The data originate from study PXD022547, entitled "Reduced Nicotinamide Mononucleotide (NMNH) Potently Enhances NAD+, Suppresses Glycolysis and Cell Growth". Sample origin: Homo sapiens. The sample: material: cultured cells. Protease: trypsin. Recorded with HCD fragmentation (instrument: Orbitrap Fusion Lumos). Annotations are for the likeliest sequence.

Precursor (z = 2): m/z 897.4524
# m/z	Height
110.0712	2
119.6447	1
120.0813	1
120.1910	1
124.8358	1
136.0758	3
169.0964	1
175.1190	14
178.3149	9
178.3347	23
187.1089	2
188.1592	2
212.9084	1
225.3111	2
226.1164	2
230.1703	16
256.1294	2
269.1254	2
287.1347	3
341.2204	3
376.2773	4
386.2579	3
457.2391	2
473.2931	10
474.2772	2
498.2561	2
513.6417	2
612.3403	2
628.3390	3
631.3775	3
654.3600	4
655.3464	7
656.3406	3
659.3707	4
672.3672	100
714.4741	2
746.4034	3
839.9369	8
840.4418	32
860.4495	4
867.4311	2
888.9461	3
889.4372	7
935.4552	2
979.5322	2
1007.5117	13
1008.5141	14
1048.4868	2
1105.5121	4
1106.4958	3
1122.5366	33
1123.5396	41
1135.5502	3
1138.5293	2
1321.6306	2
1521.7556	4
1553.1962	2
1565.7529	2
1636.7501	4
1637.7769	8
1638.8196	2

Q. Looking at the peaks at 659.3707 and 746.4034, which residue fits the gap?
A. They sit 87.0327 apart, and that matches serine (S) (residue mass 87.0320).

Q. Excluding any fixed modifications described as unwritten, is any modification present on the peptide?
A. The answer is yes: a TMT 6/10/11-plex tag on K2.

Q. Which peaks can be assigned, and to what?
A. 175.1190 y1+; 672.3672 y6+; 1048.4868 y9+; 1135.5502 y10+; 1321.6306 y11+; 839.9369 y12++; 473.2931 b2+; 659.3707 b3+; 746.4034 b4+; 860.4495 b5+; 1007.5117 b6+; 1122.5366 b7+; 287.1347 y2-NH3+; 457.2391 y4-NH3+; 654.3600 y6-H2O+; 655.3464 y6-NH3+; 1105.5121 b7-NH3+; 631.3775 a3+; 888.9461 prec-NH3++; 256.1294 int PTG; 498.2561 int PTGLE; 120.0813 imm(F); 230.1703 cleaved tag; 1008.5141 b6+ isotope; 1123.5396 b7+ isotope

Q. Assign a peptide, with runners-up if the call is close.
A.
1. DK(tmt)WSNFDPTGLER, 99%

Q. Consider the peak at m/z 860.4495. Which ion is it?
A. m/z 860.4495 is b5+: the first 5 residues (DKWSN), charge 1+.

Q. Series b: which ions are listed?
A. b2, b3, b4, b5, b6 and b7.

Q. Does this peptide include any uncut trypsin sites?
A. Count: 1. Location: after K2.